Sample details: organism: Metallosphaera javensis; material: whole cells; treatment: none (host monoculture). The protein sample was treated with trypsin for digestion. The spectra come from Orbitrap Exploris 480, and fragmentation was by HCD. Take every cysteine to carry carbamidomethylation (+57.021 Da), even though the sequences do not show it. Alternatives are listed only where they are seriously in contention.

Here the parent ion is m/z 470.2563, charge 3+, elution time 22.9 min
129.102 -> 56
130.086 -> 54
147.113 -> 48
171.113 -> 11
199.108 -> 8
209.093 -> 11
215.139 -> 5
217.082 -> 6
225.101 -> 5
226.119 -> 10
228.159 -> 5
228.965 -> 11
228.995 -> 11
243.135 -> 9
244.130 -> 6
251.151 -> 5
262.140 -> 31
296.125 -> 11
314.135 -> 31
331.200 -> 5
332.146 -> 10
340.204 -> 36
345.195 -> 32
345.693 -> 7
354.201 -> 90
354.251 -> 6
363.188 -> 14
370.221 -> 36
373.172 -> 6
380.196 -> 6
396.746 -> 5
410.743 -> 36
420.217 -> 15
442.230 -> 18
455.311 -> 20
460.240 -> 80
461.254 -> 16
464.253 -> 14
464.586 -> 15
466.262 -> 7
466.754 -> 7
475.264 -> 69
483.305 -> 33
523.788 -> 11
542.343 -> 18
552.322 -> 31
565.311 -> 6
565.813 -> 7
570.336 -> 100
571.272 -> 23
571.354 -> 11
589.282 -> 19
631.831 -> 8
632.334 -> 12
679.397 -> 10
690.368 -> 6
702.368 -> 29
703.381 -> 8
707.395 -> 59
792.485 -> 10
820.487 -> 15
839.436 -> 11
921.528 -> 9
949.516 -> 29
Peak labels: 147.113 y1 | 262.140 y2 | 363.188 y3 | 460.240 y4 | 589.282 y5 | 702.368 y6 | 420.217 y7^2+ | 370.221 b3 | 483.305 b4 | 570.336 b5 | 707.395 b6 | 354.201 b6^2+ | 820.487 b7 | 410.743 b7^2+ | 949.516 b8 | 475.264 b8^2+ | 523.788 b9^2+ | 631.831 b11^2+ | 129.102 y1-H2O | 130.086 y1-NH3 | 244.130 y2-H2O | 442.230 y4-H2O | 571.272 y5-H2O | 552.322 b5-H2O | 690.368 b6-NH3 | 345.195 b6-H2O^2+ | 466.262 b8-H2O^2+ | 466.754 b8-NH3^2+ | 565.311 b10-H2O^2+ | 455.311 a4 | 542.343 a5 | 679.397 a6 | 792.485 a7 | 921.528 a8 | 464.253 p-H2O^3+ | 464.586 p-NH3^3+ | 171.113 internal PT-CO | 199.108 internal PT | 215.139 internal LE-CO | 217.082 internal TD | 243.135 internal LE | 251.151 internal HL | 296.125 internal PTD-H2O | 314.135 internal PTD | 380.196 internal HLE | 565.813 b10-H2O^2+ isotope | 632.334 b11^2+ isotope
Best hit: RVNISHLEPTDK, secure
Calculated mass: 1407.7470 Da; Cleavages seen: 9 of 11; Stretches of unproven order: R1-N3